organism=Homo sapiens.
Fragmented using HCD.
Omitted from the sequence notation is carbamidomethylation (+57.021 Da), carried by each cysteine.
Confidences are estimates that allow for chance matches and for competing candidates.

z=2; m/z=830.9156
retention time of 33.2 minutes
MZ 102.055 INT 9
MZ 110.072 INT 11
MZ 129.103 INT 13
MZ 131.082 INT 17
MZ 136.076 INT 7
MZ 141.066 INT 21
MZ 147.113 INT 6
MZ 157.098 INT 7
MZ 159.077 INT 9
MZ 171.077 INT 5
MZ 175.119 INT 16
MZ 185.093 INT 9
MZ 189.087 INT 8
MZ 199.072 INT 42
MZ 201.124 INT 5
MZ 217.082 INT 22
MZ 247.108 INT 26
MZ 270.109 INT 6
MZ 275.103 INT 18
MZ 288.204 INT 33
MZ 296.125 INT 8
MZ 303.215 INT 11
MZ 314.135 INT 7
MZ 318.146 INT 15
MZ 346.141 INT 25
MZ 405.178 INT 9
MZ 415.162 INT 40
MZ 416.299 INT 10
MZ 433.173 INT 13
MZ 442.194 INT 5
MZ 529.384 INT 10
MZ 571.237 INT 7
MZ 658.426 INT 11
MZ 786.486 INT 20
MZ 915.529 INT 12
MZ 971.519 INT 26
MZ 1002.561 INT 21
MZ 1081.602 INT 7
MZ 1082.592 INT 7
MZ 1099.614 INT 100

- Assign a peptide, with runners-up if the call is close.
  - [Gln->pyro-Glu]-QYASEPSEQELLRK | near certain

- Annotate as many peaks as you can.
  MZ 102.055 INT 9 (immonium E)
MZ 110.072 INT 11 (?)
MZ 129.103 INT 13 (y1-H2O)
MZ 131.082 INT 17 (int(AS-CO))
MZ 136.076 INT 7 (immonium Y)
MZ 141.066 INT 21 (int(AS-H2O))
MZ 147.113 INT 6 (y1)
MZ 157.098 INT 7 (int(PS-CO))
MZ 159.077 INT 9 (int(AS))
MZ 171.077 INT 5 (?)
MZ 175.119 INT 16 (?)
MZ 185.093 INT 9 (int(PS))
MZ 189.087 INT 8 (int(SE-CO))
MZ 199.072 INT 42 (int(SE-H2O))
MZ 201.124 INT 5 (?)
MZ 217.082 INT 22 (int(SE))
MZ 247.108 INT 26 (a2)
MZ 270.109 INT 6 (?)
MZ 275.103 INT 18 (b2)
MZ 288.204 INT 33 (?)
MZ 296.125 INT 8 (int(SEP-H2O))
MZ 303.215 INT 11 (y2)
MZ 314.135 INT 7 (int(SEP))
MZ 318.146 INT 15 (a3)
MZ 346.141 INT 25 (b3)
MZ 405.178 INT 9 (a4)
MZ 415.162 INT 40 (b4-H2O)
MZ 416.299 INT 10 (y3)
MZ 433.173 INT 13 (b4)
MZ 442.194 INT 5 (int(PSEQ))
MZ 529.384 INT 10 (y4)
MZ 571.237 INT 7 (int(PSEQE))
MZ 658.426 INT 11 (y5)
MZ 786.486 INT 20 (y6)
MZ 915.529 INT 12 (y7)
MZ 971.519 INT 26 (?)
MZ 1002.561 INT 21 (y8)
MZ 1081.602 INT 7 (y9-H2O)
MZ 1082.592 INT 7 (y9-NH3)
MZ 1099.614 INT 100 (y9)

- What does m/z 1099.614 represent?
  m/z 1099.614 corresponds to y9, i.e. the last 9 residues (PSEQELLRK), charge 1+.

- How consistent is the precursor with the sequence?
  Referenced to the computed m/z of 830.9125, the error is +3.8 ppm.

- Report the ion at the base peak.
  Peak m/z 1099.614 -> y9: the last 9 residues (PSEQELLRK), charge 1+.